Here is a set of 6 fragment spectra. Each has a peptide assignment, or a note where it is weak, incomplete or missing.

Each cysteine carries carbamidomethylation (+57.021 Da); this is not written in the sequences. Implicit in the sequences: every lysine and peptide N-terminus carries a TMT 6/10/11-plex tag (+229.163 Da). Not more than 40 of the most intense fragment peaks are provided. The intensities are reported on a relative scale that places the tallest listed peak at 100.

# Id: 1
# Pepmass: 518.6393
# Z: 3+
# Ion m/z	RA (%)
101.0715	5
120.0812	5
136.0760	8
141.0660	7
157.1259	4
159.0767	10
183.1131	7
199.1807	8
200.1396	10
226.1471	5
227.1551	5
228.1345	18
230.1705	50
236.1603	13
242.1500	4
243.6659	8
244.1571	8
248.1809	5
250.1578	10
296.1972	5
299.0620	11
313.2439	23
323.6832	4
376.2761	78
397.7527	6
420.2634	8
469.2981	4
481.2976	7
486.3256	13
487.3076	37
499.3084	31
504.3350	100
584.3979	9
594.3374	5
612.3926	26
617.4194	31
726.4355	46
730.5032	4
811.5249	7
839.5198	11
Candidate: S[+79.9663]SNILILQK [0.60]; alternatively SS[+79.9663]NILILQK [0.30]; alternatively S[+79.9663]SINLILQK [0.05]
Labelled peaks (best match): y2 504.34 | y1 376.28 | intact tag 230.17 | b5-H3PO4 726.44 | y2-NH3 487.31 | y3 617.42 | internal NI 228.13 | y2-H2O 486.33 | b6-H3PO4 839.52 | internal NI-CO 200.14 | y2-NH3 2+ 244.16 | imm Q 101.07 | internal LQ 242.15 | y4 730.50

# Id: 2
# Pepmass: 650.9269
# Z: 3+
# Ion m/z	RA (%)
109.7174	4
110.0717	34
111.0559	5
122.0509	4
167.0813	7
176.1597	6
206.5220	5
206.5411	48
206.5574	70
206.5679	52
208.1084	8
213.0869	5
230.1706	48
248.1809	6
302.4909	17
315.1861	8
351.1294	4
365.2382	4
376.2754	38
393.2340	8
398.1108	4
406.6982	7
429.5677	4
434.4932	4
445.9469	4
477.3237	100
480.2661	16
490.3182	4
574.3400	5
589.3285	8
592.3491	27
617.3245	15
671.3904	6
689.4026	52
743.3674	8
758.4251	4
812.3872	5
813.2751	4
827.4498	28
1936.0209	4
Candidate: YSHS[+79.9663]GSS[+79.9663]S[+79.9663]PDTK [0.45]; alternatively YSHS[+79.9663]GS[+79.9663]SS[+79.9663]PDTK [0.30]; alternatively YSHSGS[+79.9663]S[+79.9663]S[+79.9663]PDTK [0.20]
Labelled peaks (best match): y2 477.32 | y4 689.40 | intact tag 230.17 | y1 376.28 | imm H 110.07 | y3 592.35 | b2 480.27 | b3 617.32 | b1 393.23 | a3 589.33 | b5-H3PO4 743.37 | y4-H2O 671.39 | y3-H2O 574.34 | internal PD 213.09 | y5-H3PO4 758.43 | a1 365.24

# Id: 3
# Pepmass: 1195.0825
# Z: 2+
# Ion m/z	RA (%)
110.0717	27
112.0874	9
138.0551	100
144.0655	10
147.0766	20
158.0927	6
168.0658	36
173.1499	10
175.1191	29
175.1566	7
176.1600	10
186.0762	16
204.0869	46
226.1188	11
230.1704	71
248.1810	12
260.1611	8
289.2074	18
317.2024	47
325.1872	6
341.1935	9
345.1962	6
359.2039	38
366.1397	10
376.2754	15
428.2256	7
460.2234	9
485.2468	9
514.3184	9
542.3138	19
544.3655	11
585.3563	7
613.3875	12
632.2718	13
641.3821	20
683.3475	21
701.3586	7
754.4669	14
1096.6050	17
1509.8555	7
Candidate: unassigned

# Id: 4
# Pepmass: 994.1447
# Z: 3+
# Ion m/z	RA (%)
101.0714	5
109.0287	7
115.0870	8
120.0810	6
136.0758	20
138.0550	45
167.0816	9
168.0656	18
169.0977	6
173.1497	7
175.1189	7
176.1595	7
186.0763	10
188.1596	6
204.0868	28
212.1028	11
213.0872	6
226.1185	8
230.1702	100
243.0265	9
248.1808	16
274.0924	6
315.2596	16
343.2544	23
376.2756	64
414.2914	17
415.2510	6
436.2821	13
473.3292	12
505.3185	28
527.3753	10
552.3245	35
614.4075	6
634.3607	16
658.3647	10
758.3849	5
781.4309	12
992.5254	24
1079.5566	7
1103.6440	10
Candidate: LALSTRYS[+79.9663]PDEMNNSPNFEEK [0.98]
Labelled peaks: intact tag 230.17 | y1 376.28 | b8-H3PO4 2+ 552.32 | y2 505.32 | y6 992.53 | b1 343.25 | imm Y 136.08 | b2 414.29 | y3 634.36 | a1 315.26 | b6 2+ 436.28 | y4 781.43 | internal PN 212.10 | b8-H3PO4 1103.64 | b3 527.38 | b10-H3PO4 2+ 658.36 | y7 1079.56 | imm F 120.08 | b4 614.41 | internal PD 213.09

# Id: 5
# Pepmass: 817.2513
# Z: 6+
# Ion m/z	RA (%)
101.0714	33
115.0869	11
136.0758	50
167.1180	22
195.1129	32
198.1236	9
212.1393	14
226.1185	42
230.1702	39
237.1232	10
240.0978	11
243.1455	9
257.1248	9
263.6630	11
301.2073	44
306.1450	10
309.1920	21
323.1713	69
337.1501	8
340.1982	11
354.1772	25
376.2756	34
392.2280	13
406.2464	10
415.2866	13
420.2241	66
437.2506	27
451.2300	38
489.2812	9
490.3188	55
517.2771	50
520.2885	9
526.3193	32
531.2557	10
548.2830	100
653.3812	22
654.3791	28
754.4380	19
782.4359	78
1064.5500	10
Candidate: no peptide assigned

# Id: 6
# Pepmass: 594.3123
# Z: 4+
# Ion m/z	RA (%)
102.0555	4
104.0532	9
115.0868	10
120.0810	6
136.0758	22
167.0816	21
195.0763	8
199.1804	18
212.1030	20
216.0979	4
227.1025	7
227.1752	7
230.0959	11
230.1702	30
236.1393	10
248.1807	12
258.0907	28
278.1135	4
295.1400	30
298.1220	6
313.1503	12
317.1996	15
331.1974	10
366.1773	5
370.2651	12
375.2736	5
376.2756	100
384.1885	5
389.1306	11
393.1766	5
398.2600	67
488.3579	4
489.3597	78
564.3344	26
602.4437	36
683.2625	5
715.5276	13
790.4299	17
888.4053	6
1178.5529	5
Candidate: PAPS[+79.9663]PEPCMPNTALLIK [0.99]
Labelled peaks: y1 376.28 | y2 489.36 | b2 398.26 | y3 602.44 | internal PNT-H2O 295.14 | intact tag 230.17 | internal PC 258.09 | b4-H3PO4 564.33 | internal PN 212.10 | internal LL-CO 199.18 | b6-H3PO4 790.43 | y4 715.53 | internal PNT 313.15 | a2 370.27 | internal PCM 389.13 | internal PC-CO 230.10 | imm M 104.05 | internal PE 227.10 | internal LL 227.18 | b6 888.41 | b9-H3PO4 1178.55 | internal PNTA 384.19 | internal NT 216.10 | imm E 102.06

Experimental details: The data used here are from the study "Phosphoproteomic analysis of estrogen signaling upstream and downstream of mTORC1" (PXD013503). Sample origin: Homo sapiens. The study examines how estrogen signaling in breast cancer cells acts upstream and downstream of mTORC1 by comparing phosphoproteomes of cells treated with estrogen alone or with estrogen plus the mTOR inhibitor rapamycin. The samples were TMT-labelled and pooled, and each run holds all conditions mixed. The instrument in this experiment was Q Exactive.